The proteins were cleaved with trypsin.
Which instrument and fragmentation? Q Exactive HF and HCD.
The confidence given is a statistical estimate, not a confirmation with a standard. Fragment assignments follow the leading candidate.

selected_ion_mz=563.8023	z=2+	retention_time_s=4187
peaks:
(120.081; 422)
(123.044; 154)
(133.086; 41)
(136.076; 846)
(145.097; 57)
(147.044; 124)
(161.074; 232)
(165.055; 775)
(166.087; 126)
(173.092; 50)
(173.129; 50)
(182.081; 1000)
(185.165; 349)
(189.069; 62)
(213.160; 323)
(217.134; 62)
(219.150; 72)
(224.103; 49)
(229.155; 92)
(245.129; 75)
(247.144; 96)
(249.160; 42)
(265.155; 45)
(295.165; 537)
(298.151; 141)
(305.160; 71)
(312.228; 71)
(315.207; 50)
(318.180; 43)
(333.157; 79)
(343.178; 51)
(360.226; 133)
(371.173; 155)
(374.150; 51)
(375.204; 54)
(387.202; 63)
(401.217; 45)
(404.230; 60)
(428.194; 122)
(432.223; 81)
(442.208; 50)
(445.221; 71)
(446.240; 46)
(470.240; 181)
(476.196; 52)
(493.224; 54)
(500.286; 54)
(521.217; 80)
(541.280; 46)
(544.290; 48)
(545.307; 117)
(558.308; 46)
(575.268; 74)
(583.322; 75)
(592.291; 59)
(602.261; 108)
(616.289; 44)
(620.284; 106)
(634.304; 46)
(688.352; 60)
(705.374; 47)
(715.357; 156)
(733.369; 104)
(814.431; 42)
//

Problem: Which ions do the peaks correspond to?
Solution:
mz,ion
182.081,y1 +Y
295.165,y2 +L
189.069,b2 +GM
374.150,b5 +GGA
521.217,b6 +F
620.284,b7 +V
733.369,b8 +L
715.357,b8-H2O
814.431,b9-H2O
161.074,a2
493.224,a6
592.291,a7
705.374,a8
185.165,int VL-CO
213.160,int VL
219.150,int FV-CO
247.144,int FV
312.228,int VLV
318.180,int AFV
333.157,int GGAF
360.226,int FVL
375.204,int GAFV
120.081,Imm-F
136.076,Imm-Y

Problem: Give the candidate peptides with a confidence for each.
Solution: GMGGAFVLVLY (prob. 0.99)

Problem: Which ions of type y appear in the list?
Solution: y1 and y2.

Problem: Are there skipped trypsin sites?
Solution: None.